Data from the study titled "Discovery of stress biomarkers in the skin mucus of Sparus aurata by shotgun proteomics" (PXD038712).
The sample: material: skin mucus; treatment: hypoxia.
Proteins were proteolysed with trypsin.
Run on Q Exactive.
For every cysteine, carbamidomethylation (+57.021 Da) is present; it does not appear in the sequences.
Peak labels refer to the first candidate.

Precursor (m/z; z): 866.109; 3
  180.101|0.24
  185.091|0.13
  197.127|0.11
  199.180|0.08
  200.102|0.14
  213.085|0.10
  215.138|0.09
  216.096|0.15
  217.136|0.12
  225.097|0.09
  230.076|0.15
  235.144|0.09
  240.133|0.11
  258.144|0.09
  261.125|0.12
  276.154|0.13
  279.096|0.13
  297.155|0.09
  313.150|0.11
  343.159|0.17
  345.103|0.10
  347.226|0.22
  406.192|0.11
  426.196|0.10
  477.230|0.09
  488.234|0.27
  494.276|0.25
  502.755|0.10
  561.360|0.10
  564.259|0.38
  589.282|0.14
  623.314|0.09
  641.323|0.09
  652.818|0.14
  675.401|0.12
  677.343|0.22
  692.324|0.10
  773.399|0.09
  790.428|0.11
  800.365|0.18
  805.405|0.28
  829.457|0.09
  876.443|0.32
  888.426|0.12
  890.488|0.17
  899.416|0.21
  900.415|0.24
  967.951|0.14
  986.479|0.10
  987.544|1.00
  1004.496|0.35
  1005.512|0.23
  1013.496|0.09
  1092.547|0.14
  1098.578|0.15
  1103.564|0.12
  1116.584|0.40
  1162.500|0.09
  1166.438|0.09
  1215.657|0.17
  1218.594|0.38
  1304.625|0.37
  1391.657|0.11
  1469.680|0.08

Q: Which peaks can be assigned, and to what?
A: y3 +SLK = 347.226, y5 +TI = 561.360, y6 +N = 675.401, y8 +SQ = 890.488, y9 +P = 987.544, y9²⁺ = 494.276, y10 +E = 1116.584, y11 +V = 1215.657, b6 = 692.324, b7 +I = 805.405, b8 +A = 876.443, b9 +Q = 1004.496, b9²⁺ = 502.755, b10 +V = 1103.564, b11 +D = 1218.594, y10-H2O = 1098.578, b16-H2O²⁺ = 888.426, int(PS) = 185.091, int(TI-H2O) = 197.127, int(AQ) = 200.102, int(TI) = 215.138, int(SQ) = 216.096, int(DY) = 279.096, int(PSQ) = 313.150, int(QVD) = 343.159, int(VDYV) = 477.230, int(PSQNTI) = 641.323

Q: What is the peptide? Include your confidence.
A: {"GLYKDDIAQVDYVEPSQNTISLK": 0.99}

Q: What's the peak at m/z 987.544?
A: The m/z 987.544 peak is y9, meaning the last 9 residues (PSQNTISLK), charge 1+.

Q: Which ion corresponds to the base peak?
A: m/z 987.544, ion y9, the last 9 residues (PSQNTISLK), charge 1+.

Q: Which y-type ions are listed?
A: y3, y5, y6, y8, y9, y10 and y11.